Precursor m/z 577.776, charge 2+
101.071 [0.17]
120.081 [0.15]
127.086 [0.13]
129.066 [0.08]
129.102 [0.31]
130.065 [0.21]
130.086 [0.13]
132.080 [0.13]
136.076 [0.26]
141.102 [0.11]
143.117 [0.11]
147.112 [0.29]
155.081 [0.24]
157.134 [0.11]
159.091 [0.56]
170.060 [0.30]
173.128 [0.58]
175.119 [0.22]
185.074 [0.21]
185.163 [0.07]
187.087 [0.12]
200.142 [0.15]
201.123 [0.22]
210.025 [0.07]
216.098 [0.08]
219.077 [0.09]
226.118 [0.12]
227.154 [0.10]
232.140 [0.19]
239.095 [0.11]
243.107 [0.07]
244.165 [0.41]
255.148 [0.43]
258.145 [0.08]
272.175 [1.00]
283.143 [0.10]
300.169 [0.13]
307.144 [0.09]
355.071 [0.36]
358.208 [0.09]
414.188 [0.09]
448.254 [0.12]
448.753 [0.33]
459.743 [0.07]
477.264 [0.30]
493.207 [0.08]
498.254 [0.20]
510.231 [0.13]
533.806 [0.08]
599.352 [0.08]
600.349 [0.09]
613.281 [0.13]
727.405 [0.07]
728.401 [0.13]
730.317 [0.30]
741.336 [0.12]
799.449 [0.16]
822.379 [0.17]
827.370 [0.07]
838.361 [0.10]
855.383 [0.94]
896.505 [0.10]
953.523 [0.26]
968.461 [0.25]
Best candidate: WINQDSTYK
Match confidence: secure
Next best: n/a
Monoisotopic mass: 1153.5404 Da
Matched intensity: 37%
Bonds covered: 6 of 8
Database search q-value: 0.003
Species: Marchantia polymorpha
Measured neutral mass: 1153.537 Da
Fragment matches: 101.071 is immonium Q | 129.102 is y1-H2O | 130.086 is y1-NH3 | 136.076 is immonium Y | 147.112 is y1 | 159.091 is immonium W | 272.175 is a2 | 300.169 is b2 | 307.144 is y5 2+ | 498.254 is y4 | 613.281 is y5 | 741.336 is y6 | 827.370 is b7-H2O | 838.361 is y7-NH3 | 855.383 is y7 | 968.461 is y8

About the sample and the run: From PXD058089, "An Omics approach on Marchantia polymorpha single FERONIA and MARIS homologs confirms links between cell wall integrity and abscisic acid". Sample from Marchantia polymorpha. Sample conditions: run type: fraction series; material: thallus with rhizoids; pooled conditions: Tak-1, Tak-2, Mpfer-1, Mpmri-1; extract: strong cation exchange fractionation; fraction: SCX fraction 6. Digest: trypsin. The measurements used Q Exactive Plus as the mass spectrometer and HCD for fragmentation.